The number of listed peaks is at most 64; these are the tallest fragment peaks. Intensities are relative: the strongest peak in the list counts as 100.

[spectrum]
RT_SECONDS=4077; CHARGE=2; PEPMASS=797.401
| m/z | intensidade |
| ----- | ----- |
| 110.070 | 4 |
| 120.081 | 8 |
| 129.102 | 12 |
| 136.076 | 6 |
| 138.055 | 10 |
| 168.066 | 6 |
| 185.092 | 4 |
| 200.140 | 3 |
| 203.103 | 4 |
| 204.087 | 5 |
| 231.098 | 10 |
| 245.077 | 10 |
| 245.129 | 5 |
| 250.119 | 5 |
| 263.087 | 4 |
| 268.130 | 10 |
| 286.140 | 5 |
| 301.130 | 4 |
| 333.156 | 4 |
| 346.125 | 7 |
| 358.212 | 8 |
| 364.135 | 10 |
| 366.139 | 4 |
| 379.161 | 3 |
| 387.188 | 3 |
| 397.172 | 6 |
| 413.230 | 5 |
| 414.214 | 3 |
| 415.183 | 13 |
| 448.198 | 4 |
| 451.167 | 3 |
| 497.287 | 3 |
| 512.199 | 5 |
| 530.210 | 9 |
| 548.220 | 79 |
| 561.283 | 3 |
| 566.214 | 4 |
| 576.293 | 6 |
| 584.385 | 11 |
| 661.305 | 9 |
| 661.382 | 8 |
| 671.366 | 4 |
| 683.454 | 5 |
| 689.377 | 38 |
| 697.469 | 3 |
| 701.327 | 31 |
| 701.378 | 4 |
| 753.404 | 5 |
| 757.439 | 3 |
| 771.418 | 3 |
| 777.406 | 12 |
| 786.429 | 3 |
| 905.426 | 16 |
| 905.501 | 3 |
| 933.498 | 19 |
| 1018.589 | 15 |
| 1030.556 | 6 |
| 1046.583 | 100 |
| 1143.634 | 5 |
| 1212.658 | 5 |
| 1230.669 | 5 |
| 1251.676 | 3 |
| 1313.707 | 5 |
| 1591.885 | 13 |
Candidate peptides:
- KFHYLPFLPSTED (very high)
PTMs: none; Chemical formula: C77H108N16O21; Theoretical neutral mass: 1592.7875 Da; Explained intensity: 73%; Backbone bonds with an ion: 9 of 12; Protein match: HLA class II histocompatibility antigen, DR alpha chain (HLA-DRA, P01903); Location: 172-184; Protein's organism: Homo sapiens
Explained peaks:
  1046.583 b(8)
  548.220 y(5)
  689.377 b(5)
  933.498 b(7)
  905.426 y(8)
  1018.589 a(8)
  415.183 int PSTE
  245.077 y(2)-H2O
  231.098 int TE
  268.130 int PST-H2O
  364.135 y(3)
  530.210 y(5)-H2O
  661.305 y(6)
  120.081 immonium F
  358.212 int LPF
  661.382 a(5)
  346.125 y(3)-H2O
  576.293 b(4)
  136.076 immonium Y
  1313.707 b(11)-H2O
  1212.658 b(10)-H2O
  1230.669 b(10)
  1143.634 b(9)
  413.230 b(3)
  286.140 int PST
  245.129 int PF
  185.092 int PS
  301.130 int HY
  671.366 b(5)-H2O
  448.198 int FHY
  110.070 immonium H
  263.087 y(2)
  203.103 int TE-CO
  414.214 int HYL
  561.283 int FHYL
  905.501 a(7)
  786.429 b(6)
  451.167 y(4)

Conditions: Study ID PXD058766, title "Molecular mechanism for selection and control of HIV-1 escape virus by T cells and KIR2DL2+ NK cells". The study's record names Homo sapiens and Human immunodeficiency virus 1. HLA class I-peptide complexes immunoprecipitated with W6/32 from infected cells, acid-eluted, RP-HPLC pre-fractionated into odd/even pools; nanoLC C18 60 min gradient, Q Exactive HF-X DDA, HCD. Recorded for this sample: strain: CD4.221-C*12:02; material: B lymphoblastoid cells; treatment: HIV-1 NL4-3 PolV472A infection; genotype: virus Pol V472A mutant; time: 3 days post infection; extract: HLA class I peptides (W6/32 immunoprecipitation); fraction: even fraction pool. Enzyme: none (no digestion step).